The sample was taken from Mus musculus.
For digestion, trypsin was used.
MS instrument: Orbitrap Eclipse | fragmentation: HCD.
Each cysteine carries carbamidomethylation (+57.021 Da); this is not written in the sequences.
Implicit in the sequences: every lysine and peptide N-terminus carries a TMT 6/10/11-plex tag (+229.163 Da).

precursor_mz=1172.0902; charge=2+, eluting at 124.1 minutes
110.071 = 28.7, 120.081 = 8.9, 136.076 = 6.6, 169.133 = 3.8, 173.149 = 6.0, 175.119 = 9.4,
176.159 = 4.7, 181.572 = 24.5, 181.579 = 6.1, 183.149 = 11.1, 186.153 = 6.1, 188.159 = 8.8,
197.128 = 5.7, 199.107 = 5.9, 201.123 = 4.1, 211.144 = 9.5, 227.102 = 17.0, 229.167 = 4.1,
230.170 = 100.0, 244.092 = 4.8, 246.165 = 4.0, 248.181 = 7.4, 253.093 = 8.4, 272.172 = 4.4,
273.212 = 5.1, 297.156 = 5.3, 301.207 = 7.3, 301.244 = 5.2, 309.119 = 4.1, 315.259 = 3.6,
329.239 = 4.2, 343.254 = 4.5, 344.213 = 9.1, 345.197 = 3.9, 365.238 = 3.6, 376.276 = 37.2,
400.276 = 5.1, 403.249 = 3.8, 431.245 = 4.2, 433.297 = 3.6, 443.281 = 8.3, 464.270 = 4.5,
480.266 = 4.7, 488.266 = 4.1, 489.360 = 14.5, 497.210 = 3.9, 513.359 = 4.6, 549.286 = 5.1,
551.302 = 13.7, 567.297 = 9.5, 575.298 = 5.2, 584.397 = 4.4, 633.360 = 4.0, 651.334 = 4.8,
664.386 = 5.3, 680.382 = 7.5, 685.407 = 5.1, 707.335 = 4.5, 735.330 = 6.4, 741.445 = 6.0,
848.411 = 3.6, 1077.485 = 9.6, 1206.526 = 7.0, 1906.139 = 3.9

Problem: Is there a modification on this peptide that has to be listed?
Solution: Modifications to report: none.

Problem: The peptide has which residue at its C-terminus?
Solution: K, lysine.

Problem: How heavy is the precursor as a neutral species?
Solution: 2342.166 Da [(m/z − 1.00728) × 2].

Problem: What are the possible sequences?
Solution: NSGSCLGGDEIFLLCDK
Chance of being right: 99%

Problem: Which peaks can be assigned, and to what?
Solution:
- imm(F), 120.081
- intact tag, 230.170
- b1, 344.213
- y1, 376.276
- a2, 403.249
- b2, 431.245
- b3, 488.266
- b4, 575.298
- y3, 651.334
- a5, 707.335
- b5, 735.330
- b6, 848.411
- b9, 1077.485
- b10, 1206.526

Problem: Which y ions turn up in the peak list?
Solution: y1 and y3.